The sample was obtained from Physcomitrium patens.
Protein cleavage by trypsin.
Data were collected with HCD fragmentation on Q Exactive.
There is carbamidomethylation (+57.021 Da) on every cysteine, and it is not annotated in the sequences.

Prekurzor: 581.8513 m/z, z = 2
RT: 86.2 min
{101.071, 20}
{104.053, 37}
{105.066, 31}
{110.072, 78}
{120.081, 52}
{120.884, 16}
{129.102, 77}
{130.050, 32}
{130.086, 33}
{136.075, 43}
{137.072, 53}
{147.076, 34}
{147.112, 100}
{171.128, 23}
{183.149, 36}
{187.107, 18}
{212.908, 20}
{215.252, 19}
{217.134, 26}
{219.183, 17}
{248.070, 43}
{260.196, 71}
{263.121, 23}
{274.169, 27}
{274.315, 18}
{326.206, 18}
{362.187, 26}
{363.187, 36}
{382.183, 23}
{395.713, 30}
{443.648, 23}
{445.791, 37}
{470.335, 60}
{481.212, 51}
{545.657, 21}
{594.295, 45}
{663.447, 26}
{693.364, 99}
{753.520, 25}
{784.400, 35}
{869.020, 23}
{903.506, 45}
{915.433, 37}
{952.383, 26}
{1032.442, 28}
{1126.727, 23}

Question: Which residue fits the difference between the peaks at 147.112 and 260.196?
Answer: gap=113.084; residue=leucine or isoleucine (L/I); residue mass=113.084

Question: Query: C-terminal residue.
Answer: K = lysine.

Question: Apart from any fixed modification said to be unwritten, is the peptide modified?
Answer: Negative.

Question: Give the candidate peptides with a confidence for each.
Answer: SGQHAIVPILK
Probability correct: 99%

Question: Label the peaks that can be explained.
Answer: 147.112 = y1, 260.196 = y2, 470.335 = y4, 753.520 = y7, 445.791 = y8(2+), 481.212 = b5, 594.295 = b6, 693.364 = b7, 395.713 = b8(2+), 903.506 = b9, 129.102 = y1-H2O, 130.086 = y1-NH3, 101.071 = imm. Q, 110.072 = imm. H

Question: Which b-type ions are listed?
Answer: b5, b6, b7, b8 and b9.